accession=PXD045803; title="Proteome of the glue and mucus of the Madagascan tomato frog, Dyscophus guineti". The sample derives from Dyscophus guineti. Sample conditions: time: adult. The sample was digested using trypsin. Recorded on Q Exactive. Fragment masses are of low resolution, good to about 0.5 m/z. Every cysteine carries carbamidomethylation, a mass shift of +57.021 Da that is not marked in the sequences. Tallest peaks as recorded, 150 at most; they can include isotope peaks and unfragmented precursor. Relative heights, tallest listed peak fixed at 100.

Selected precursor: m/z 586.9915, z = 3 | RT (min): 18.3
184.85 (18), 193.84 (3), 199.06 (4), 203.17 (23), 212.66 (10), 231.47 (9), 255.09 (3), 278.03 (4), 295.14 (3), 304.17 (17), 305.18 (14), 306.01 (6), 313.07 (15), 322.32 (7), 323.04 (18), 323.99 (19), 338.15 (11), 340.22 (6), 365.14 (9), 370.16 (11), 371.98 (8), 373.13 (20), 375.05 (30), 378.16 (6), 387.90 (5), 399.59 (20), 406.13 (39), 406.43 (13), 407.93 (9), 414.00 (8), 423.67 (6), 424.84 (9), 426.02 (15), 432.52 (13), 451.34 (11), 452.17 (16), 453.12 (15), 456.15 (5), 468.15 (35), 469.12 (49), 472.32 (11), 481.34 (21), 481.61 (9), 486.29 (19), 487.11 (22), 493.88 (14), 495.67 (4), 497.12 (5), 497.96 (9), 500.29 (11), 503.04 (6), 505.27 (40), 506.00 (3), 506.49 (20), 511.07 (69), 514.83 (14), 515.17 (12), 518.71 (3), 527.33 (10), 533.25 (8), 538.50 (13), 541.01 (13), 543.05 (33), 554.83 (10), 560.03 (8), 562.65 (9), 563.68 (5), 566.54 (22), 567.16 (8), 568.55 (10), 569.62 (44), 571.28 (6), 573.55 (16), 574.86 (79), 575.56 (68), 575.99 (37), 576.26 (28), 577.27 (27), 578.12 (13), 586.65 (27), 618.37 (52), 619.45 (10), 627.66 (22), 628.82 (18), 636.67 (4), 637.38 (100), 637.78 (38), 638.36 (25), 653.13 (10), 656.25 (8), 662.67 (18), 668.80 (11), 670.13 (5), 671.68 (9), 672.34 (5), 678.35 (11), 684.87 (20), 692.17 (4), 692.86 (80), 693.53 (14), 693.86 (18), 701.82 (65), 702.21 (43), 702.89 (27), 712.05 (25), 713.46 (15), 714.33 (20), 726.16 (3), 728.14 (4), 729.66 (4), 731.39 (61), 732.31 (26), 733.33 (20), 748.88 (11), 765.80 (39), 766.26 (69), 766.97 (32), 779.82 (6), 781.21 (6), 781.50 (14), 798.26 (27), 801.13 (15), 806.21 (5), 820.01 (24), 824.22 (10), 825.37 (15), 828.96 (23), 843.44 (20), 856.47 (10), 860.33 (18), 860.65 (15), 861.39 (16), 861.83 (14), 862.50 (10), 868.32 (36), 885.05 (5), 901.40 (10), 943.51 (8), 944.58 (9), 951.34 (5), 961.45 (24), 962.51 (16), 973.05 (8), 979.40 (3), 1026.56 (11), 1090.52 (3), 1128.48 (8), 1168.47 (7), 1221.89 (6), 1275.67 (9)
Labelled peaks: y(4) (406.13), y(5) +V (505.27), y(6) +L (618.37), y(7) +L (731.39), y(9) +TE (961.45), y(9)++ (481.34), y(12)++ +PSK (637.38), y(13)++ +E (701.82), y(14)++ +K (766.26), y(14)+++ (511.07), b(6) (670.13), b(9)++ +KTE (514.83), b(10)++ +L (571.28), y(7)-NH3 (714.33), b(4)-NH3 (469.12), b(4)-H2O or y(13)+++ (468.15), y(6) isotope (619.45), y(7) isotope (732.31), y(9) isotope (962.51)
Interpretation: NNKEPSKTELLVTGTK
Match probability: 0.99
Modified residues: none
Calculated mass: 1757.9523 Da
Intensity explained: 27%
Bonds covered: 9 of 15
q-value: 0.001
Measured neutral mass: 1757.953 Da
Order not fixed by the main ion series: P5-S6, T8-E9, T13-K16